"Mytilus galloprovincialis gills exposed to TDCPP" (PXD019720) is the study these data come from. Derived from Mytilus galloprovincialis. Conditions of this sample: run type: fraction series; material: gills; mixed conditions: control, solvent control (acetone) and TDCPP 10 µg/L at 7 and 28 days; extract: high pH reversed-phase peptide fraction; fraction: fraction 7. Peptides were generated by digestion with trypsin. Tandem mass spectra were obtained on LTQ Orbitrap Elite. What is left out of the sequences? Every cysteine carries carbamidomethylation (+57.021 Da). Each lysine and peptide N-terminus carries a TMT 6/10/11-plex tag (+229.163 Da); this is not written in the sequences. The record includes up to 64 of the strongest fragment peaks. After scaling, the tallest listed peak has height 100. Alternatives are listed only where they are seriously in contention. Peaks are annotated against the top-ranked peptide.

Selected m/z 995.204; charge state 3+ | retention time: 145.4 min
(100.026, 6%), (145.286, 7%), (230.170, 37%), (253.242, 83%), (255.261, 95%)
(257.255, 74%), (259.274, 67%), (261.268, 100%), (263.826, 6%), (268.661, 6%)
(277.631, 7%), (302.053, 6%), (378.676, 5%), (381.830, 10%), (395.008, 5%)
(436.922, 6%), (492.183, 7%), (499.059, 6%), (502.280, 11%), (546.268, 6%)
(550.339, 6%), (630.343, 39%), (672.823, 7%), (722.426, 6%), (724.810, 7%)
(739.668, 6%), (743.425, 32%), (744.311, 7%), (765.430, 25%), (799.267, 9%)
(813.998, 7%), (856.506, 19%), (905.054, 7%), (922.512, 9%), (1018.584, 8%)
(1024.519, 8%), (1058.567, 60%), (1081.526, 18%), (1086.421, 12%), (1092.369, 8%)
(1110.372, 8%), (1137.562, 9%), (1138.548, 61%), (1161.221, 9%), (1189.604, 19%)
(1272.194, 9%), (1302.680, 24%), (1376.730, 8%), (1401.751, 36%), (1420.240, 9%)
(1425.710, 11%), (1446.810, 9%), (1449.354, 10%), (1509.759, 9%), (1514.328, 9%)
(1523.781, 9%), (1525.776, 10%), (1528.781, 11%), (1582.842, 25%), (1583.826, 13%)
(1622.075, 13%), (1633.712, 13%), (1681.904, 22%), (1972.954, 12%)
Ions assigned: intact tag at 230.170, b4 at 502.280, y3 at 550.339, b5 at 630.343, b6 at 743.425, y5 at 765.430, b7 at 856.506, y8 at 1024.519, b9 at 1058.567, y9 at 1081.526, y10 at 1138.548, b10 at 1189.604, b11 at 1302.680, b12 at 1401.751, y12 at 1582.842, y13 at 1681.904
Best candidate: SGGAQLLSDMIVSKGGSGDSQKSS
Estimated probability: 0.99
Molecular formula: C116[13C]12H218N31[15N]3O44S | Calculated monoisotopic mass: 2982.5900 Da | Bonds covered: 13 of 23 | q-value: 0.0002